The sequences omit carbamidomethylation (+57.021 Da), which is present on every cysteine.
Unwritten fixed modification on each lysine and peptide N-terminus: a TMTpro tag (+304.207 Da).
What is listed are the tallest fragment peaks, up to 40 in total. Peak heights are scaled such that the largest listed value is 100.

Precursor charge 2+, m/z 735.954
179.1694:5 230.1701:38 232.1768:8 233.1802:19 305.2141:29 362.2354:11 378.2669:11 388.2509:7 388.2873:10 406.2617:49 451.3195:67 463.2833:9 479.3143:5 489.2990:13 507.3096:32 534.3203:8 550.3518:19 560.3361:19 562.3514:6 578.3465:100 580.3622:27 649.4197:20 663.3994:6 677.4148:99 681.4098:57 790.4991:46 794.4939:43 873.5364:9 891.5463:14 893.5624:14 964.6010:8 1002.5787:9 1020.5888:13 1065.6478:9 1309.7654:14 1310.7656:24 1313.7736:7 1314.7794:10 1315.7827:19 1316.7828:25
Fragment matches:
451.3195: y1 +K
580.3622: y2 +E
681.4098: y3 +T
794.4939: y4 +I
964.6010: y6 +GI
1065.6478: y7 +T
406.2617: b1 +T
507.3096: b2 +T
677.4148: b4 +GI
790.4991: b5 +I
891.5463: b6 +T
1020.5888: b7 +E
562.3514: y2-18
663.3994: y3-18
489.2990: b2-18
873.5364: b6-18
1002.5787: b7-18
378.2669: a1
479.3143: a2
649.4197: a4
305.2141: tag ion
Sequences that fit:
1. TTGIITEK - 75%

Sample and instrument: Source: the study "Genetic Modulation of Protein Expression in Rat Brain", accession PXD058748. This sample is of Rattus norvegicus origin. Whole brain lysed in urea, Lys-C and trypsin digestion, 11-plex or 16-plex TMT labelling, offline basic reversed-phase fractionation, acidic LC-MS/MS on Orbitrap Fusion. Peptides were generated by digestion with trypsin. Fragmentation was carried out by HCD, with Orbitrap Fusion as the instrument.